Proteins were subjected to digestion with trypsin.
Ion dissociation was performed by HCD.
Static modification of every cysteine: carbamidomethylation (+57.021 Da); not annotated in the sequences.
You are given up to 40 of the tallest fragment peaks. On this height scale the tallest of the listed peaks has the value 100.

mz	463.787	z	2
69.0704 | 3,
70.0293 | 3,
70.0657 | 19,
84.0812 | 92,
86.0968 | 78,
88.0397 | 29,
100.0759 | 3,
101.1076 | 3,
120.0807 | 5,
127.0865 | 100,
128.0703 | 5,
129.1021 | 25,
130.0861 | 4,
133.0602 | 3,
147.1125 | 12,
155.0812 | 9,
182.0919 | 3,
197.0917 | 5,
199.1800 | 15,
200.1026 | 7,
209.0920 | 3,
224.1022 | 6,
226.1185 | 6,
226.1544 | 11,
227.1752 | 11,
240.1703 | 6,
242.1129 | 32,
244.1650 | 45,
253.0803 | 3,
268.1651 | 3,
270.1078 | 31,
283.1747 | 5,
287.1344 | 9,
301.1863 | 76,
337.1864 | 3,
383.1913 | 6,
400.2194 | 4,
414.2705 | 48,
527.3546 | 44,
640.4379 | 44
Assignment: NATILLGPK, probability 55% or NAITLLGPK, probability 15% or something else, probability 30%
The peaks leave doubt about the order of one residue pair.
Assignments (first sequence):
| m/z | ion |
|---|---|
| 147.11 | y1 |
| 244.17 | y2 |
| 301.19 | y3 |
| 414.27 | y4 |
| 527.35 | y5 |
| 640.44 | y6 |
| 287.13 | b3 |
| 400.22 | b4 |
| 129.10 | y1-H2O |
| 130.09 | y1-NH3 |
| 226.15 | y2-H2O |
| 283.17 | y3-H2O |
| 270.11 | b3-NH3 |
| 383.19 | b4-NH3 |
| 127.09 | int GP-CO |
| 155.08 | int GP |
| 199.18 | int IL-CO |
| 227.18 | int IL |
| 268.17 | int LGP |
| 70.07 | imm. P |
| 84.08 | imm. K-NH3 |
| 86.10 | imm. L/I |
| 101.11 | imm. K |